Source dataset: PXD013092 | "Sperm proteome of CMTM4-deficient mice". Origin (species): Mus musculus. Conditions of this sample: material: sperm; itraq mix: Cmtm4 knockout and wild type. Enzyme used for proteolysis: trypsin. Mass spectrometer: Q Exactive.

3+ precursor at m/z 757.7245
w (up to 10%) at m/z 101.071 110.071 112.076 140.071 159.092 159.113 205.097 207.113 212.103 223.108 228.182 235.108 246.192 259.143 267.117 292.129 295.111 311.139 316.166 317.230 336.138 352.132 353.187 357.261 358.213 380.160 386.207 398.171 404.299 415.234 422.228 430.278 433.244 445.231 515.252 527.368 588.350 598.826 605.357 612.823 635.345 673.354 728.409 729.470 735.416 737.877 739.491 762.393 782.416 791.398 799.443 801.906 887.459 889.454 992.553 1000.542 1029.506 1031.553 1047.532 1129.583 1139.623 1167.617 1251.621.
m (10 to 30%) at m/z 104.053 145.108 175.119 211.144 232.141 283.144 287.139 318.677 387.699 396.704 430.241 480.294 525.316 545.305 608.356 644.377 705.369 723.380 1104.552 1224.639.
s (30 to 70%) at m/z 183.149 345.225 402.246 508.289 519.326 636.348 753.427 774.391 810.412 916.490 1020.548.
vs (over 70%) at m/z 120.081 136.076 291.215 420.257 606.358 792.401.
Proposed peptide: (itraq4)-SIYQSSPLFGMYFSVEK(itraq4) (firm)
Modifications: an iTRAQ 4-plex tag on the N-terminus and an iTRAQ 4-plex tag on K17; Molecular formula: C101[13C]6H159N21[15N]2O29S; Theoretical neutral mass: 2270.1537 Da; Mass error: -0.9 ppm; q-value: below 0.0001; Source protein: Mitochondrial amidoxime reducing component 2 (Mtarc2, Q922Q1); Position in protein: 307-323; Precursor neutral mass: 2270.152 Da
Annotation:
| m/z | ion |
|---|---|
| 101.071 | imm. Q |
| 104.053 | imm. M |
| 120.081 | imm. F |
| 136.076 | imm. Y |
| 145.108 | whole tag |
| 183.149 | internal-PL-CO |
| 205.097 | internal-FG |
| 207.113 | internal-FS-CO |
| 211.144 | internal-PL |
| 232.141 | b1 |
| 235.108 | internal-FS |
| 267.117 | internal-MY-CO |
| 283.144 | internal-YF-CO |
| 291.215 | y1 |
| 292.129 | internal-YQ |
| 295.111 | internal-MY |
| 311.139 | internal-YF |
| 317.230 | a2 |
| 336.138 | internal-FGM |
| 345.225 | b2 |
| 352.132 | internal-GMY |
| 358.213 | internal-PLF |
| 380.160 | internal-YFS-H2O |
| 398.171 | internal-YFS |
| 402.246 | y2-H2O |
| 415.234 | internal-PLFG |
| 420.257 | y2 |
| 480.294 | a3 |
| 508.289 | b3 |
| 519.326 | y3 |
| 588.350 | y4-H2O |
| 606.358 | y4 |
| 608.356 | a4 |
| 636.348 | b4 |
| 705.369 | b5-H2O |
| 723.380 | b5 |
| 735.416 | y5-H2O |
| 753.427 | y5 |
| 782.416 | a6 |
| 792.401 | b6-H2O |
| 810.412 | b6 |
| 889.454 | b7-H2O |
| 916.490 | y6 |
| 992.553 | a8 |
| 1020.548 | b8 |
| 1047.532 | y7 |
| 1104.552 | y8 |
| 1139.623 | a9 |
| 1167.617 | b9 |
| 1224.639 | b10 |
| 1251.621 | y9 |